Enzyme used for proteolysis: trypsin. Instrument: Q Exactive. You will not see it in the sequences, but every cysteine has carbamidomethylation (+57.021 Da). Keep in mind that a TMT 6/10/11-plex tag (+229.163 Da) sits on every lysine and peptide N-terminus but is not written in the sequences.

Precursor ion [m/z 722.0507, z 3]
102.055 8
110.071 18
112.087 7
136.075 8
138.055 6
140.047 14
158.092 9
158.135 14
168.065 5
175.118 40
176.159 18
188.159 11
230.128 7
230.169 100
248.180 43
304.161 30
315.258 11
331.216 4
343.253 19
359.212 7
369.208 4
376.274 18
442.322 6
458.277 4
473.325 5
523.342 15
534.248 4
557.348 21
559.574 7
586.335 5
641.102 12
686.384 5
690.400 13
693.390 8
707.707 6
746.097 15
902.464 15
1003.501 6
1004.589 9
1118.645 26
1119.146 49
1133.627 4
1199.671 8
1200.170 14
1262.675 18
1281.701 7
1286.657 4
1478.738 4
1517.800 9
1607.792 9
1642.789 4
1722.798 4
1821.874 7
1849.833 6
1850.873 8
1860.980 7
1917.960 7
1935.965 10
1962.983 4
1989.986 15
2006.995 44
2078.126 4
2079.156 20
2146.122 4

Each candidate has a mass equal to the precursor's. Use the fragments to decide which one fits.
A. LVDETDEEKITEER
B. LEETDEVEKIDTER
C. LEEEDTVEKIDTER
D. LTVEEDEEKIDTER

The answer is A, LVDETDEEKITEER. b and y ions that find a matching peak: 16 for A, 5 for B, 5 for C and 5 for D.

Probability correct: 99%
Peaks accounted for: 102.055: immonium E, 112.087: immonium R-NH3, 158.092: y1-NH3, 175.118: y1, 230.169: intact tag, 304.161: y2, 315.258: a1, 343.253: b1, 442.322: b2, 534.248: y4, 557.348: b3, 686.384: b4, 902.464: b6, 1004.589: y6, 1133.627: y7, 1262.675: y8, 1478.738: y10, 1517.800: b9, 1607.792: y11, 1821.874: y13, 1860.980: b12